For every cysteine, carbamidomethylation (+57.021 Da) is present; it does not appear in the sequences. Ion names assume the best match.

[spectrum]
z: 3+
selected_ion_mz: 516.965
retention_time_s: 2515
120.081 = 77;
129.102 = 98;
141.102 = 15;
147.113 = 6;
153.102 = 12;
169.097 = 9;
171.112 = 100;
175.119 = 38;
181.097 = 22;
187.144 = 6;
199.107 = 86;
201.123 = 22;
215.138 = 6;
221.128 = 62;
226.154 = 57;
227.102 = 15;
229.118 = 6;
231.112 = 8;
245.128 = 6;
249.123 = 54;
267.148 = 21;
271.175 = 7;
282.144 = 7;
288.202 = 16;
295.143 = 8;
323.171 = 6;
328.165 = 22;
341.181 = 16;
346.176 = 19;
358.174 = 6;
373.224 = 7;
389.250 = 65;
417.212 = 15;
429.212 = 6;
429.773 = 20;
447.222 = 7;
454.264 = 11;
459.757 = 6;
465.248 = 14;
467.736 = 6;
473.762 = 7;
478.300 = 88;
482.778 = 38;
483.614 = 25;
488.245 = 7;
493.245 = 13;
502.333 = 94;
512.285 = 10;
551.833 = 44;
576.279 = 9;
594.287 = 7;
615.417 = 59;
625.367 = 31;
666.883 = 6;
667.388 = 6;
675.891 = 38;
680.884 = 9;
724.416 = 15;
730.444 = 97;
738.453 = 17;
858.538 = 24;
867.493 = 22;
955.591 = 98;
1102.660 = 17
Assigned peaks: 175.119 [y1 +R], 288.202 [y2 +L], 389.250 [y3 +T], 502.333 [y4 +L], 615.417 [y5 +I], 730.444 [y6 +D], 858.538 [y7 +K], 429.773 [y7²⁺], 955.591 [y8 +P], 478.300 [y8²⁺], 1102.660 [y9 +F], 551.833 [y9²⁺], 625.367 [y10²⁺ +F], 675.891 [y11²⁺ +T], 724.416 [y12²⁺ +P], 199.107 [b2 +TP], 447.222 [b4 +TF], 594.287 [b5 +F], 467.736 [b8²⁺ +PKD], 271.175 [y2-NH3], 666.883 [y11-H2O²⁺], 181.097 [b2-H2O], 282.144 [b3-H2O], 429.212 [b4-H2O], 576.279 [b5-H2O], 171.112 [a2], 187.144 [int LT-CO], 201.123 [int DI-CO], 215.138 [int LT], 221.128 [int TF-CO], 226.154 [int PK], 229.118 [int DI], 231.112 [int TF-H2O], 245.128 [int FP], 249.123 [int TF], 267.148 [int FF-CO], 295.143 [int FF], 328.165 [int PTF-H2O], 341.181 [int PKD], 346.176 [int PTF], 373.224 [int FPK], 454.264 [int PKDI], 493.245 [int PTFF], 120.081 [Imm-F], 667.388 [y11-H2O²⁺+i]
Best candidate: TPTFFPKDILTLR
P(correct): 99%
Modifications: none
Intensity explained: 81%
Bond coverage: 12 of 12
Protein: Lysosomal alpha-glucosidase (GAA, P10253)
Location: 156-168
Protein's organism: Homo sapiens
Precursor neutral mass: 1547.873 Da
Order not shown by the fragments: none

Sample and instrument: Organism of origin: Homo sapiens. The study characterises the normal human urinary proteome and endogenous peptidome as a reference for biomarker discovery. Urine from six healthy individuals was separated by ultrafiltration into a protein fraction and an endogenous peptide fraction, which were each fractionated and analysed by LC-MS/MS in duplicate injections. Recorded for this sample: material: urine; clinical group: healthy; extract: protein fraction (ultrafiltration retentate, digested); fraction: fraction 6; method: LC-MS/MS, Q Exactive. MS/MS fragmentation: HCD.